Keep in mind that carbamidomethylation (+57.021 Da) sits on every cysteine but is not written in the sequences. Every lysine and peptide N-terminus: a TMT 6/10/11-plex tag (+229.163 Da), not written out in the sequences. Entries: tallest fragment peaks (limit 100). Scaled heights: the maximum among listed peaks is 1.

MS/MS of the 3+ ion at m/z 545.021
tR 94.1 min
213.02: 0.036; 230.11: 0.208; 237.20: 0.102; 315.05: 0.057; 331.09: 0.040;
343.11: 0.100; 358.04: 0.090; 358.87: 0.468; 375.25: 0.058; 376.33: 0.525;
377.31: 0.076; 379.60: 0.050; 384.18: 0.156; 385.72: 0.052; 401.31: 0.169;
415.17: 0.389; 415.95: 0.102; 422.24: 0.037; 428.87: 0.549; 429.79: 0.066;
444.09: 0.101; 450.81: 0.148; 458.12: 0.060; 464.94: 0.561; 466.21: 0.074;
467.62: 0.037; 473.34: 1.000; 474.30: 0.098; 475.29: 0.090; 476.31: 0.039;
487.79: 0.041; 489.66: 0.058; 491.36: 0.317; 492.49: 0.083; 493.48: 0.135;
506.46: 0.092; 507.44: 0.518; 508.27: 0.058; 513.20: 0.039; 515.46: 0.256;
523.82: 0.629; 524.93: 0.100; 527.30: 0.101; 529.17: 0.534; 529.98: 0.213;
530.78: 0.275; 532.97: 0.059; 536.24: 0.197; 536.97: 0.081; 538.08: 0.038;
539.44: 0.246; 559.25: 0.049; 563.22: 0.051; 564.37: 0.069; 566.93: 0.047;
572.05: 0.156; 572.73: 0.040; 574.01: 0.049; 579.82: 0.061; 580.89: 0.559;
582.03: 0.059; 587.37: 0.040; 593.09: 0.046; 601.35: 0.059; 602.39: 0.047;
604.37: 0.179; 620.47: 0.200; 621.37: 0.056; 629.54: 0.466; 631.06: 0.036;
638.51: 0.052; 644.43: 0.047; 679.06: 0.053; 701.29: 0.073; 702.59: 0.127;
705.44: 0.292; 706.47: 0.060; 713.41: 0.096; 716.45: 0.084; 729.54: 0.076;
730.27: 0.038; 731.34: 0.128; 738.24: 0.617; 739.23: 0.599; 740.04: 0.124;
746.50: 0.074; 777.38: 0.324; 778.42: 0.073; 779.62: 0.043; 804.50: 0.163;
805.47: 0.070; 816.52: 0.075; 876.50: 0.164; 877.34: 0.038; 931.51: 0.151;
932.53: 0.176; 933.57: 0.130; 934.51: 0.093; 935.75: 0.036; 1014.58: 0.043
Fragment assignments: b2++ at 358.87, y1 at 376.33, y1 13C at 377.31, b3++ at 415.17, b4++ at 464.94, y2 at 491.36, y2 13C at 492.49, b5-H2O++ at 506.46, y7++ at 523.82, prec-H2O+++ at 539.44, b6++ at 572.05, y3 at 604.37, b7-H2O++ at 620.47, b7++ at 629.54, y4 at 705.44, y4 13C at 706.47, b2 at 716.45, y5 at 804.50, y5 13C at 805.47
Plausible peptides:
1) KEIVTLDK [0.99]
Mods: only the fixed ones | Share of listed intensity explained: 32% | Backbone bonds with an ion: 7 of 7 | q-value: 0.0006 | Protein match: Protein phosphatase 1 regulatory subunit 29 (ELFN2, Q5R3F8) | Protein positions: 343-350

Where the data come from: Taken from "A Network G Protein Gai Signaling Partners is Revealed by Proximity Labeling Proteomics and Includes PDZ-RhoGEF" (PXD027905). The sample comes from Homo sapiens. The protease here was trypsin. Instrument: Orbitrap Fusion; fragmentation: CID. Low-resolution MS/MS; allow 0.5 m/z on fragment masses.